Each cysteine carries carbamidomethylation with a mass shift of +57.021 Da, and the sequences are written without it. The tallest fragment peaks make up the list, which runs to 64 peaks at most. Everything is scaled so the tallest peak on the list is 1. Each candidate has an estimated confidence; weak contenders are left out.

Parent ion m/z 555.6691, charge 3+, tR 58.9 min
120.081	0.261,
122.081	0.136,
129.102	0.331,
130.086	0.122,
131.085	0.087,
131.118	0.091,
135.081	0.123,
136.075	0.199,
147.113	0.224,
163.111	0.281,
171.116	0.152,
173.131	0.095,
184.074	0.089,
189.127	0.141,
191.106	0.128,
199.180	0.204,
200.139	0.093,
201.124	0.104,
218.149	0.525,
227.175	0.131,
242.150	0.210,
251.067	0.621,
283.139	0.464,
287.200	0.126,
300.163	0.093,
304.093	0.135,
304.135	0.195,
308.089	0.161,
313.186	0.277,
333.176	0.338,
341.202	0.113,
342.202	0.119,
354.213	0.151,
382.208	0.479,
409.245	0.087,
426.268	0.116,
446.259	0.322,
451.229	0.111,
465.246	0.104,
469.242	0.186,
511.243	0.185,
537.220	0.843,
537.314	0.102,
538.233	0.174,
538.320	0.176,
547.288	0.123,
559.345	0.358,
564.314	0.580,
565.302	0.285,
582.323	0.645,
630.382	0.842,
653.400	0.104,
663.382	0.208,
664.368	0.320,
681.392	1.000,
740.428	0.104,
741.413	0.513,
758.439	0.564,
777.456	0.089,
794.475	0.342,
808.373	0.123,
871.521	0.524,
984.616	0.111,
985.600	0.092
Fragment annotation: [(147.113, "y1"), (218.149, "y2"), (333.176, "y3"), (446.259, "y4"), (559.345, "y5"), (630.382, "y6"), (758.439, "y7"), (871.521, "y8"), (984.616, "y9"), (283.139, "b3"), (382.208, "b4"), (469.242, "b5"), (582.323, "b6"), (681.392, "b7"), (794.475, "b8"), (129.102, "y1-H2O"), (130.086, "y1-NH3"), (200.139, "y2-H2O"), (201.124, "y2-NH3"), (740.428, "y7-H2O"), (741.413, "y7-NH3"), (451.229, "b5-H2O"), (564.314, "b6-H2O"), (565.302, "b6-NH3"), (663.382, "b7-H2O"), (664.368, "b7-NH3"), (777.456, "b8-NH3"), (354.213, "a4"), (653.400, "a7"), (199.180, "int IL-CO"), (227.175, "int IL"), (242.150, "int LQ"), (313.186, "int LQA"), (342.202, "int LLD"), (426.268, "int ILQA")]
Top candidate: PANVSLVILQALLDAK (99%)
Modified residues: none
Calculated monoisotopic mass: 1663.9873 Da
Explained intensity: 68%
Bond coverage: 13 of 15
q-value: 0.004
Protein match: Poly [ADP-ribose] polymerase (pdam_00013936, A0A3M6U8G5)
Position in protein: 1374-1389
Measured neutral mass: 1663.985 Da
Order not fixed by the main ion series: P1-N3

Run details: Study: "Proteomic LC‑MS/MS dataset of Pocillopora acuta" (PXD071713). Species of origin: Pocillopora acuta. Protease: trypsin. Instrument: Q Exactive HF, HCD.